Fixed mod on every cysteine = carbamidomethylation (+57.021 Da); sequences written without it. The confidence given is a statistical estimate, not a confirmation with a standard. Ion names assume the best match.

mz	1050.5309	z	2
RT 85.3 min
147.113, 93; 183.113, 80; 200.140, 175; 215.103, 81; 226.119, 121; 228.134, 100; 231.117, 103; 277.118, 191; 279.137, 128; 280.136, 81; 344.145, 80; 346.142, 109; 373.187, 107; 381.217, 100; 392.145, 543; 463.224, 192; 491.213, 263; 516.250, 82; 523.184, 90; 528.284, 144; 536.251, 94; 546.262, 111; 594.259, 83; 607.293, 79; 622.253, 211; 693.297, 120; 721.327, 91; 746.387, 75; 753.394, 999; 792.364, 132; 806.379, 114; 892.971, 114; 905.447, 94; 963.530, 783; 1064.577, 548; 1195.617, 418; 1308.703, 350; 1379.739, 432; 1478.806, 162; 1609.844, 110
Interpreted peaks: {"y1": 147.113, "y3": 381.217, "y4": 528.284, "y6": 753.394, "y8": 963.530, "y9": 1064.577, "y10": 1195.617, "y11": 1308.703, "y12": 1379.739, "y13": 1478.806, "y14": 1609.844, "b2": 277.118, "b3": 392.145, "b4": 491.213, "b5": 622.253, "b6": 721.327, "b7": 792.364, "b8": 905.447, "y2-H2O": 200.140, "a5": 594.259, "int(DV)": 215.103, "int(PQ)": 226.119, "int(VM)": 231.117, "int(EDV)": 344.145, "int(DVM)": 346.142, "int(PQF)": 373.187, "int(PQFY)": 536.251, "int(PLPQFY)": 746.387}
Candidates, best first: {"FEDVMVALMTPLPQFYAK": "99%"}
Mods: none; Formula: C99H150N20O26S2; Calculated monoisotopic mass: 2099.0472 Da; Precursor error: +0.0 ppm; Bond coverage: 13 of 17; From protein: Annexin (PSYICH_LOCUS8750, A0A9P0GAD9); Observed mass: 2099.047 Da; Stretches of unproven order: F1-E2, P11-L12, P13-Q14, Y16-A17

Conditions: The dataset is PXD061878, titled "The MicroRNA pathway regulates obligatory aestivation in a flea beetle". The biological material was derived from Psylliodes chrysocephalus. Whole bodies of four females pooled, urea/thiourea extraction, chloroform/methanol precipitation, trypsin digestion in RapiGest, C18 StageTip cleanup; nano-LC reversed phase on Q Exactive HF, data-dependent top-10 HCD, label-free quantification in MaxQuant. Sample conditions: material: whole body, adult females (pool of 4). The digest was prepared with trypsin. The fragments were produced by HCD.